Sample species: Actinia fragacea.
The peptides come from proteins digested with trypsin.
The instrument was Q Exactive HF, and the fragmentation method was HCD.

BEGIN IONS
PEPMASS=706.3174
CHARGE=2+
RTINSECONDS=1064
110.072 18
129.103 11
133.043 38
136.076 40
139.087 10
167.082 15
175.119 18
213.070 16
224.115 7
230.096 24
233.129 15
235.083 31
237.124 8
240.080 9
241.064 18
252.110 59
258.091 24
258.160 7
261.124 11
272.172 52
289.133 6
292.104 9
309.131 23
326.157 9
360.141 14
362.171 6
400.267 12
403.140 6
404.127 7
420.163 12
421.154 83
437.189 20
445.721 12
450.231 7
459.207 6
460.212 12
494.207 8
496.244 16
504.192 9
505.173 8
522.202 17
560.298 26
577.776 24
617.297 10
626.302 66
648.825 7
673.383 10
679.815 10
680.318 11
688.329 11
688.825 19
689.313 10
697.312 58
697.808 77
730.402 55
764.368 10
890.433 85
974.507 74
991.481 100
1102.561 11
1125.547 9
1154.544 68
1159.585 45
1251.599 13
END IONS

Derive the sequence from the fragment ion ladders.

Charge 2+ and m/z 706.3174 put the neutral mass of the precursor at 1410.620 Da.

From a start of water plus a proton (19.018), the y ions read from the C-terminal end:
y1 175.119: +156.101 = R
y2 272.172: +97.053 = P
y3 400.267: +128.095 = K
y4 560.298: +160.031 = C(+57.02)
y5 673.383: +113.085 = L/I
y6 730.402: +57.019 = G
y7 890.433: +160.031 = C(+57.02)
y8 991.481: +101.048 = T
y9 1154.544: +163.063 = Y
y10 1251.599: +97.055 = P
Delta (MH+ - last y): 160.03 = C(+57.02)

b-ion ladder, read starting at the N-terminus, from a single proton (1.007):
b2 258.091: +257.084 = tentatively C(+57.02) + P, or E + Q, order unknown
b3 421.154: +163.063 = Y
b4 522.202: +101.048 = T

Matched to C(+57.02)PYTC(+57.02)GLC(+57.02)KPR, 1410.621 Da calc. The ladders do not distinguish L from I.

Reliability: almost certain
Interpreted peaks:
133.04 → a1
136.08 → imm(Y)
175.12 → y1
230.10 → a2
233.13 → int PY-CO
240.08 → b2-H2O
258.09 → b2
261.12 → int PY
272.17 → y2
289.13 → int C(+57.02)K
362.17 → int PYT
400.27 → y3
403.14 → b3-H2O
421.15 → b3
445.72 → y7^2
494.21 → a4
496.24 → y8^2
504.19 → b4-H2O
522.20 → b4
560.30 → y4
577.78 → y9^2
617.30 → y10-H2O^2
626.30 → y10^2
673.38 → y5
697.31 → precursor-H2O^2
697.81 → precursor-NH3^2
730.40 → y6
890.43 → y7
991.48 → y8
1154.54 → y9
1251.60 → y10